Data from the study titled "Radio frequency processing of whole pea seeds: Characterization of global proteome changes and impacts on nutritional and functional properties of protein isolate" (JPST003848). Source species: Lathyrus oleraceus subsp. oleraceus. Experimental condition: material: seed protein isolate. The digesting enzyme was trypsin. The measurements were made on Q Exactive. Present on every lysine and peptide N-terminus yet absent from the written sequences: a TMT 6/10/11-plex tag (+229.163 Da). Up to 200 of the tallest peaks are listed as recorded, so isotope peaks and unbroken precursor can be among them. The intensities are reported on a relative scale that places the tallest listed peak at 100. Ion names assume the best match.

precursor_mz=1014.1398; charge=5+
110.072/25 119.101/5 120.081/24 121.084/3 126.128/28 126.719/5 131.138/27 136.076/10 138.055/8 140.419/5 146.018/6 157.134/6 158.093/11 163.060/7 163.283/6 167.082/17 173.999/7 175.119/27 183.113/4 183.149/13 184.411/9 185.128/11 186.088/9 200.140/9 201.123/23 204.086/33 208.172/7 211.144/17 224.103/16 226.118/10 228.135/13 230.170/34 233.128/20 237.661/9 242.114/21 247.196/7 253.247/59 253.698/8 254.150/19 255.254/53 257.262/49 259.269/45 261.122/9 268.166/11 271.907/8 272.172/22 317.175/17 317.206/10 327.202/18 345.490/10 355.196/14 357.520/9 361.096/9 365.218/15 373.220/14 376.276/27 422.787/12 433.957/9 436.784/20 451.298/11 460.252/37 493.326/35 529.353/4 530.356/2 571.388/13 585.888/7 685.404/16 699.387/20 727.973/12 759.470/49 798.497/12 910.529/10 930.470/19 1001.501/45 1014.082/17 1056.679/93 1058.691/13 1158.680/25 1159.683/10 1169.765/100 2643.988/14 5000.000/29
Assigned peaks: {"376.28": "y1 +K", "493.33": "y7^2", "1056.68": "b6", "1169.77": "b7 +L", "529.35": "y3-NH3", "138.06": "HexNAc fragment", "204.09": "HexNAc", "727.97": "Y0^4", "910.53": "Y4^4", "327.20": "internal NLV", "230.17": "tag ion", "126.13": "reporter", "131.14": "reporter", "530.36": "y3-NH3 isotope"}
Plausible peptides:
1. GKAILDLISILNITNLVLGIK carrying about 2158 Da of N-glycan of unsettled composition [probable]